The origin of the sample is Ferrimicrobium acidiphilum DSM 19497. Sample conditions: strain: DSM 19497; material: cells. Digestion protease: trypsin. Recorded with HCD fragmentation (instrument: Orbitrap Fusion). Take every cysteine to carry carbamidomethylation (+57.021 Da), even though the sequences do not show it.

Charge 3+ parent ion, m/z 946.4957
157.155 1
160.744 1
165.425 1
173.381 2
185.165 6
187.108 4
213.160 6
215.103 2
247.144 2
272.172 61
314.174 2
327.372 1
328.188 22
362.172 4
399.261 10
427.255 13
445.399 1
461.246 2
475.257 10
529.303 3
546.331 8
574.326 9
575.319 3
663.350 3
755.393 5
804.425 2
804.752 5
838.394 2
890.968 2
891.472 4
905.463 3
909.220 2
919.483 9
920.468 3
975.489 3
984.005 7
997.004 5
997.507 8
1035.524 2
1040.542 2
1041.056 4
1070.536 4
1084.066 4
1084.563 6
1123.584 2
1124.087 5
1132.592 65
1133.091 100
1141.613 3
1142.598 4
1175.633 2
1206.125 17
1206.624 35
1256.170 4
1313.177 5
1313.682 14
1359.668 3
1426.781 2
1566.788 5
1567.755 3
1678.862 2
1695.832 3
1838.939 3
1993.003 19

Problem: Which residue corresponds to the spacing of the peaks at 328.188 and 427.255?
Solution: The gap equals 99.067 and corresponds to valine (V), which has a residue mass of 99.068.

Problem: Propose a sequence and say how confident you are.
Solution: LVDVFPSLEGPEQITAHVLEYLDPR
Confidence: secure, 99%

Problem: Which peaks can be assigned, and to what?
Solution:
a2	185.165
internal-VD-CO	187.108
b2	213.160
internal-VD	215.103
internal-VF	247.144
y2	272.172
internal-VDV	314.174
b3	328.188
internal-DVF	362.172
a4	399.261
b4	427.255
a5	546.331
b5	574.326
y5	663.350
y15 2+	890.968
y15 2+ isotope	891.472
y7	905.463
y16 2+	919.483
y17-NH3 2+	975.489
y17 2+	984.005
y18 2+	1040.542
y19 2+	1084.066
y19 2+ isotope	1084.563
y9-H2O	1123.584
y20-NH3 2+	1124.087
y20 2+	1132.592
y20 2+ isotope	1133.091
y9	1141.613
y21 2+	1206.125
y21 2+ isotope	1206.624
y23 2+	1313.177
y11	1313.682
y12	1426.781
b16-H2O	1678.862

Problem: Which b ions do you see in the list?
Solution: b2, b3, b4 and b5.

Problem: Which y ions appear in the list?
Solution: y2, y5, y7, y9, y11, y12, y15, y16, y17, y18, y19, y20, y21 and y23.

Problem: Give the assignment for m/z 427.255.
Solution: m/z 427.255, ion b4, the first 4 residues (LVDV), charge 1+.